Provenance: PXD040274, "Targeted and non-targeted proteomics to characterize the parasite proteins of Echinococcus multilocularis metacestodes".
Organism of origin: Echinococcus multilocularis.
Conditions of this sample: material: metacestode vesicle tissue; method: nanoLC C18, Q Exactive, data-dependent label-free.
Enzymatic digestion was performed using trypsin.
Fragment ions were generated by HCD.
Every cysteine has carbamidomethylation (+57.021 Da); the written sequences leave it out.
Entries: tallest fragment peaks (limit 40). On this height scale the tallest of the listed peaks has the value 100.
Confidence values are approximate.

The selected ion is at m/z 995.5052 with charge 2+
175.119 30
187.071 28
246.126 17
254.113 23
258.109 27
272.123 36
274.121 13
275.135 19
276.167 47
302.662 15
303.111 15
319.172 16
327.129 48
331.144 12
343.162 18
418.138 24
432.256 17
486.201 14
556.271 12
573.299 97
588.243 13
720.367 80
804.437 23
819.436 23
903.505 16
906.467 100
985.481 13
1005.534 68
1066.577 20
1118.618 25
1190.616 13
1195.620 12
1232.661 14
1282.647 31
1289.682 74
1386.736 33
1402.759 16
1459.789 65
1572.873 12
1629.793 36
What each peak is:
y1	175.119
y2	276.167
y5	573.299
y6	720.367
y7	819.436
y8	906.467
y9	1005.534
y10	1118.618
y11	1232.661
y12	1289.682
y13	1402.759
y14	1459.789
y15	1572.873
b2	187.071
b3	258.109
b4	418.138
b6	588.243
b10	985.481
y5-NH3	556.271
internal-CI-CO	246.126
internal-CI	274.121
internal-AAC	303.111
internal-CIG	331.144
Plausible peptides:
- DAACIGLGNLVSVFPAETR (firm)
Modifications: only the fixed ones; Error: -1.6 ppm; Share of listed intensity explained: 68%; Backbone bonds with an ion: 15 of 18; Protein match: Armadillo type fold (EmuJ_000222600, A0A087W110); Protein's organism: Echinococcus multilocularis; Measured neutral mass: 1988.996 Da